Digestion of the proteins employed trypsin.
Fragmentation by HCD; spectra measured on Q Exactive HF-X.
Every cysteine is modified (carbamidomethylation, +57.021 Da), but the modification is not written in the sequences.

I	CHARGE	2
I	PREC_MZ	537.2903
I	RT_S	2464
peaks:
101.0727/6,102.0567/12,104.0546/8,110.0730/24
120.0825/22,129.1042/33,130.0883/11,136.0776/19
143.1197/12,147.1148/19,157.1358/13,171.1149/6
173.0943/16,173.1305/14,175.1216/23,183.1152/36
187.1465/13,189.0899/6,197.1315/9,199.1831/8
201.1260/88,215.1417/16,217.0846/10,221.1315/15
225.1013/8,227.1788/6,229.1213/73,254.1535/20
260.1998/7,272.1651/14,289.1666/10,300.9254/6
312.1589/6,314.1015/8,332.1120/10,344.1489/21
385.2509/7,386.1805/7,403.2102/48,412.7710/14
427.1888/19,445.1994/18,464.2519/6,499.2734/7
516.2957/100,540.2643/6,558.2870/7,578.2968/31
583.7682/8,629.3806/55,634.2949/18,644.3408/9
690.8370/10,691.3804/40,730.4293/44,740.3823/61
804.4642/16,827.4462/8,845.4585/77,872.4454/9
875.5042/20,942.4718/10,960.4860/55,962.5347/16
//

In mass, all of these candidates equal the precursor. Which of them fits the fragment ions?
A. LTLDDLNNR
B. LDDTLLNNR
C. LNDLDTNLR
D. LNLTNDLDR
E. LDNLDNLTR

Chosen: B (LDDTLLNNR). Count the b and y ions that match: 7 for A, 12 for B, 2 for C, 2 for D and 4 for E.

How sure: 0.99
Peak identities: 175.1216 y(1)+ | 289.1666 y(2)+ | 403.2102 y(3)+ | 516.2957 y(4)+ | 629.3806 y(5)+ | 730.4293 y(6)+ | 845.4585 y(7)+ | 960.4860 y(8)+ | 229.1213 b(2)+ | 344.1489 b(3)+ | 445.1994 b(4)+ | 558.2870 b(5)+ | 386.1805 y(3)-NH3+ | 499.2734 y(4)-NH3+ | 827.4462 y(7)-H2O+ | 942.4718 y(8)-H2O+ | 427.1888 b(4)-H2O+ | 201.1260 a(2)+ | 187.1465 int TL-CO | 189.0899 int DT-CO | 197.1315 int TL-H2O | 199.1831 int LL-CO | 215.1417 int TL | 217.0846 int DT | 227.1788 int LL | 314.1015 int DDT-H2O | 332.1120 int DDT